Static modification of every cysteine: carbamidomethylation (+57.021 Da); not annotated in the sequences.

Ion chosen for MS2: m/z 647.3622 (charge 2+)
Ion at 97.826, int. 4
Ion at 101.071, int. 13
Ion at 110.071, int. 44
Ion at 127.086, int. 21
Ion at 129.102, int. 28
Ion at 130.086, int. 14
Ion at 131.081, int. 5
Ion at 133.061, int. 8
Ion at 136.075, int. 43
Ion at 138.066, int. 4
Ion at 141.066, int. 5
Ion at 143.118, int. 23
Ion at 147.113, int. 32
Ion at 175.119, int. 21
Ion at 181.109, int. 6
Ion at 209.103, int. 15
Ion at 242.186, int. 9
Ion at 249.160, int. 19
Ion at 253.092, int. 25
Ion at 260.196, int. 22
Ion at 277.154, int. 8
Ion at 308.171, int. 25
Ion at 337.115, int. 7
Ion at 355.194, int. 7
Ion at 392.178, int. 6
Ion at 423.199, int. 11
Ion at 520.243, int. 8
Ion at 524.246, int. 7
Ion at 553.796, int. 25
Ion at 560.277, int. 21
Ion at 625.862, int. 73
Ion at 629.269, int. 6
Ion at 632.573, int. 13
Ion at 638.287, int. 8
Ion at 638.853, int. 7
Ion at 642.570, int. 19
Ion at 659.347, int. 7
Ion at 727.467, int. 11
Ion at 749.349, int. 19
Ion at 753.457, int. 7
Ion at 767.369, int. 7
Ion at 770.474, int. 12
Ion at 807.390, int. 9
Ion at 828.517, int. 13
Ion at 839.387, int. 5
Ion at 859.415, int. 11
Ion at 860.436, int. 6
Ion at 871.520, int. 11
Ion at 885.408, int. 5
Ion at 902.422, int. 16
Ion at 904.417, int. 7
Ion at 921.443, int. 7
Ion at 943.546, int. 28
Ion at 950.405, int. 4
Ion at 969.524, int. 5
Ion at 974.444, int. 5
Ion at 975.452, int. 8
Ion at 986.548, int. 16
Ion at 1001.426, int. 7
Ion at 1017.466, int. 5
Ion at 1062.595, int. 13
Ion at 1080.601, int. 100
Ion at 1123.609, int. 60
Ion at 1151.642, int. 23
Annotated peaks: y1 +K at 147.113, y2 +L at 260.196, y6 at 770.474, y7 +T at 871.520, y8 +D at 986.548, y9 +H at 1123.609, b3 +VAH at 308.171, b4 +D at 423.199, b5 +T at 524.246, b8 +PEK[+43.0058] at 921.443, y1-H2O at 129.102, y1-NH3 at 130.086, y2-H2O at 242.186, y8-NH3 at 969.524, y9-NH3(2+) at 553.796, b8-NH3 at 904.417, a2 at 143.118, precursor-NH3(2+) at 638.853, immonium H at 110.071
Peptide call: VAHDTPEK[+43.0058]ILK, fairly high, 90%
Modifications: carbamylation on K8 | Calculated mass: 1292.7089 Da | Intensity explained: 35% | Bond coverage: 7 of 10 | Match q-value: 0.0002 | Taxon: Pseudomonas aeruginosa | Precursor neutral mass: 1292.710 Da | Order not fixed by the main ion series: V1-A2, P6-K8

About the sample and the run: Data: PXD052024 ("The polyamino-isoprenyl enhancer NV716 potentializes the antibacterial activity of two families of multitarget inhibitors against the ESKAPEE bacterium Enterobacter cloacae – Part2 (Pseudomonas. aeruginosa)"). Sample source (organism): Pseudomonas aeruginosa BWHPSA046. Conditions of this sample: strain: PAO1; material: total cell lysate; extract: streptavidin enrichment of desthiobiotin-clicked proteins. The protease here was trypsin. Data acquired on Q Exactive Plus. The software merged each recognised isotope cluster into one peak at charge 1.